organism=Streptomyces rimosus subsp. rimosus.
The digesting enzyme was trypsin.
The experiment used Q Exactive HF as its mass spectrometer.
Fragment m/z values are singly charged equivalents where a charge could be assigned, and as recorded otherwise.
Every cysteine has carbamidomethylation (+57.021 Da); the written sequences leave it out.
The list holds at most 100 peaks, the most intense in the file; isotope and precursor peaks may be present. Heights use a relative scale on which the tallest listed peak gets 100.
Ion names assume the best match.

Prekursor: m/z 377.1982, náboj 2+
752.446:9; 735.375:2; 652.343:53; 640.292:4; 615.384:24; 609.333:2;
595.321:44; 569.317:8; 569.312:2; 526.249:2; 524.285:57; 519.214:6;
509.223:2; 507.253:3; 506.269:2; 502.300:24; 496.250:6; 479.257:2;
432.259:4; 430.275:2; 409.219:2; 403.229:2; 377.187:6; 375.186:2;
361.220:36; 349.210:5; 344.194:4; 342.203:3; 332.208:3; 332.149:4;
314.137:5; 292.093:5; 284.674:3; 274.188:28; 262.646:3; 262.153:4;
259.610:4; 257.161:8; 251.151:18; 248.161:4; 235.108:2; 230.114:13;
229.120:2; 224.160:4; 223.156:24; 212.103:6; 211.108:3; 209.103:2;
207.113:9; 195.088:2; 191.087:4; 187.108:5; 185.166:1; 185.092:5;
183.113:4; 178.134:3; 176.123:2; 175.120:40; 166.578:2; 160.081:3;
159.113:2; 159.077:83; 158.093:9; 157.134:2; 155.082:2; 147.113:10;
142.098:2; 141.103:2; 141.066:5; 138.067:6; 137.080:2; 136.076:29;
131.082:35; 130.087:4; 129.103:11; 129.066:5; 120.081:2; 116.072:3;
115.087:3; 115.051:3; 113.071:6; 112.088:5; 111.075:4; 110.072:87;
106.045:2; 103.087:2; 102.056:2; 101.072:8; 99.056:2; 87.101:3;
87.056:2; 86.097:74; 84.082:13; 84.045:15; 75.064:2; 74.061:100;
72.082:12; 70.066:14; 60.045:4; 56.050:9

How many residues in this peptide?
7 residues long.

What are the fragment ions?
60.045 is Imm-S | 72.082 is Imm-V | 74.061 is a1 | 75.064 is a1 iso1 | 101.072 is int(GA-28) | 112.088 is Imm-R-17 | 129.066 is int(GA) | 131.082 is a2 | 136.076 is Imm-Y | 137.080 is Imm-Y iso1 | 141.066 is b2-18 | 158.093 is y1-17 | 159.077 is b2 | 159.113 is int(SV-28) | 160.081 is b2 iso1 | 175.120 is y1 | 176.123 is y1 iso1 | 187.108 is int(SV) | 207.113 is int(AY-28) | 212.103 is b3-18 | 230.114 is b3 | 235.108 is int(AY) | 257.161 is y2-17 | 262.646 is y4^2+ | 274.188 is y2 | 344.194 is y3-17 | 361.220 is y3 | 506.269 is y4-18 | 507.253 is y4-17 | 524.285 is y4 | 595.321 is y5 | 652.343 is y6

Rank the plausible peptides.
TGAYSVR
Conf.: 99%
Also possible: none in contention